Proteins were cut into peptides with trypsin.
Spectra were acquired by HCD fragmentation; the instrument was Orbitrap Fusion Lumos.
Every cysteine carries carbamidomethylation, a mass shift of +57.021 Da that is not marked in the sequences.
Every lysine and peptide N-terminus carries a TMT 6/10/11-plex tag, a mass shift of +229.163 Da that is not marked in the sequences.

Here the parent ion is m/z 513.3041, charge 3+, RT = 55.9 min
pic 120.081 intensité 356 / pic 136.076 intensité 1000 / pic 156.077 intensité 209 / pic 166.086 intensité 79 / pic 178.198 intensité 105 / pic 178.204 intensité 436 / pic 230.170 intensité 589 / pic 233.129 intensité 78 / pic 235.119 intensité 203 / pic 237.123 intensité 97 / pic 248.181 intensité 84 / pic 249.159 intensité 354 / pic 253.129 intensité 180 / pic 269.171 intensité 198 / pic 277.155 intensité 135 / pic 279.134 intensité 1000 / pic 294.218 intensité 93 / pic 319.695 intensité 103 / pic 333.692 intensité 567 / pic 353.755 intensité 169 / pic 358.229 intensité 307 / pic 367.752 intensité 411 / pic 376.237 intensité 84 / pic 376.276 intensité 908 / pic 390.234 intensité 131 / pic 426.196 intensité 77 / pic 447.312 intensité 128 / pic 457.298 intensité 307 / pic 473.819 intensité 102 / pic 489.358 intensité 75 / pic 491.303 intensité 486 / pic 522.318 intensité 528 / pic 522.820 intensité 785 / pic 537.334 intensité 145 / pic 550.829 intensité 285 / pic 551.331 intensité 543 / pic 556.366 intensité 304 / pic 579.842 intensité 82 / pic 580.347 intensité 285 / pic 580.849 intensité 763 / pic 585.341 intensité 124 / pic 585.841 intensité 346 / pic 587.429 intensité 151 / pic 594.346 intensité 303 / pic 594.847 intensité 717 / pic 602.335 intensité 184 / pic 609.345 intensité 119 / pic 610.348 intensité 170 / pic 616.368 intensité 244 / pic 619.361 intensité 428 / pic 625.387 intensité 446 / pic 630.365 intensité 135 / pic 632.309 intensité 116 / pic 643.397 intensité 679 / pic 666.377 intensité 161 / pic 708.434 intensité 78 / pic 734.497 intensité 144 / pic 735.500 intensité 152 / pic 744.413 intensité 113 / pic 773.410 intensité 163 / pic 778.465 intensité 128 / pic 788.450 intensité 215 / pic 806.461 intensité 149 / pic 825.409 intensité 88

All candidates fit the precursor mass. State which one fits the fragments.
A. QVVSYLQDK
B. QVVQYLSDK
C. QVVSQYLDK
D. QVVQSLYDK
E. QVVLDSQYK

Choice A, QVVSYLQDK. b and y ions with a match: 8 for A, 5 for B, 6 for C, 5 for D and 4 for E.

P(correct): 0.99
Ion assignments:
- 136.076: Y immonium
- 230.170: cleaved tag
- 358.229: b1
- 376.276: y1
- 457.298: b2
- 491.303: y2
- 556.366: b3
- 602.335: y3-NH3
- 619.361: y3
- 625.387: b4-H2O
- 643.397: b4
- 778.465: a5
- 788.450: b5-H2O
- 806.461: b5